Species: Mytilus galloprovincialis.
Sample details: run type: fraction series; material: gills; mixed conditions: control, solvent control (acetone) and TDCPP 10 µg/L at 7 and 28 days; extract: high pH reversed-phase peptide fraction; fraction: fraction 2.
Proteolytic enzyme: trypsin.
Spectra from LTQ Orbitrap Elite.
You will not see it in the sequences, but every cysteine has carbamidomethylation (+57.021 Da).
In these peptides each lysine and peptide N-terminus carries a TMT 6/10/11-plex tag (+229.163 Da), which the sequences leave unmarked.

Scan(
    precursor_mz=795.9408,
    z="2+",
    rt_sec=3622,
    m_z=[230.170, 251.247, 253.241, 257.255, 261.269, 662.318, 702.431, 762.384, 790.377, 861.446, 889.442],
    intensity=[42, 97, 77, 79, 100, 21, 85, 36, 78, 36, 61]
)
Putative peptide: SSEEQVPQTK
Reliability: 90%
PTMs: only the fixed ones; Chemical formula: C62[13C]8H117N15[15N]2O24; Calculated monoisotopic mass: 1589.8666 Da; Share of listed intensity explained: 50%; Bond coverage: 3 of 9; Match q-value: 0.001; From protein: Uncharacterized protein (MGAL_10B092265B, A0A8B6EPN5); Protein positions: 282-291; Observed mass: 1589.867 Da; Residues whose order the peaks leave open: S1-E4, P7-K10
What each peak is: whole tag = 230.170, b4 = 662.318, y4 = 702.431, a5 = 762.384, b5 = 790.377, a6 = 861.446, b6 = 889.442